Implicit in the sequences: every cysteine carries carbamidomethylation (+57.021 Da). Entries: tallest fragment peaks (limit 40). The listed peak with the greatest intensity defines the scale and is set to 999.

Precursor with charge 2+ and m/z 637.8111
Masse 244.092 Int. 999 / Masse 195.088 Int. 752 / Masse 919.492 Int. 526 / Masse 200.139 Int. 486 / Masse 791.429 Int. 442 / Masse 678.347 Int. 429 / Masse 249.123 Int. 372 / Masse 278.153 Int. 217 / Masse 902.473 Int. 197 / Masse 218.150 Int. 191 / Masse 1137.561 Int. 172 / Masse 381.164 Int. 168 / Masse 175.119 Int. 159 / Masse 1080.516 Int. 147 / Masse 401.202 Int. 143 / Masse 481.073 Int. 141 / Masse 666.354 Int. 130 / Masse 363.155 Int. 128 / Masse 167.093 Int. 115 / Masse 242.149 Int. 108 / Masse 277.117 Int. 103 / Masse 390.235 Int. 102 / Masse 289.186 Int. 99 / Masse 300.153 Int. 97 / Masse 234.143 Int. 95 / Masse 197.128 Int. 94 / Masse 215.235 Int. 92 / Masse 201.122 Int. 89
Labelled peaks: 218.15 y2+; 289.19 y3+; 390.24 y4+; 666.35 y6+; 1080.52 y9+; 1137.56 y10+; 195.09 b2+; 381.16 b3+; 200.14 y2-H2O+; 201.12 y2-NH3+; 363.16 b3-H2O+; 167.09 a2+
Suggested sequence: HGWLDFETAAK
Confidence: 0.99
Other possibilities: none found
PTMs: none | Molecular formula: C59H83N15O17 | Bond coverage: 7 of 10 | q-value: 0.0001 | Source protein: Serine--tRNA ligase (serS, Q9I0M6) | Taxon: Pseudomonas aeruginosa
Likely also present: GGEIQITDALMK (2+, m/z 638.33): 244.09 b3+; 278.15 y2+; 678.35 y6+; 791.43 y7+; 919.49 y8+

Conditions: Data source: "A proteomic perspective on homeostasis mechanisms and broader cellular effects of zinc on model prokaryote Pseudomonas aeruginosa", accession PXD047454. The sample under study is from Pseudomonas aeruginosa PAO1. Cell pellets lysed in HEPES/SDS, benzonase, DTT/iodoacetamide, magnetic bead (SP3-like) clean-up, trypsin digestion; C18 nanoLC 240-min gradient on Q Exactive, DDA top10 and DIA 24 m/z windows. Experimental condition: material: cells; medium: M9 minimal medium; time: 16 h (mid-log phase). Digestion of the proteins employed trypsin. MS used: Q Exactive.